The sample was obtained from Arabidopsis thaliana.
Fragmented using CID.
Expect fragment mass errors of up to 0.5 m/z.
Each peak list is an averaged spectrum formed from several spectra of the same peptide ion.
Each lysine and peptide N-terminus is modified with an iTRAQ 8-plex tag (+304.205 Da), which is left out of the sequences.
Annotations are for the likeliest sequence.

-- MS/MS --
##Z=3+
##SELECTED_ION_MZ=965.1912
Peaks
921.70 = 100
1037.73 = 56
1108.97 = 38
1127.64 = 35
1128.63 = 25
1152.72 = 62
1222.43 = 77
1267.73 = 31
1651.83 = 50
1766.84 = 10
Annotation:
- 921.70: y5
- 1108.97: b17²⁺
- 1222.43: b19²⁺
Candidates, best first:
- IITHPN(+0.98)FN(+0.98)GNTLDNDIMLIK: unlikely, 20%
- IITHPNFN(+0.98)GN(+0.98)TLDNDIMLIK: unlikely, 15%
- IITHPNFN(+0.98)GNTLDN(+0.98)DIMLIK: unlikely, 10%
- IITHPN(+0.98)FNGN(+0.98)TLDNDIMLIK: unlikely, 5%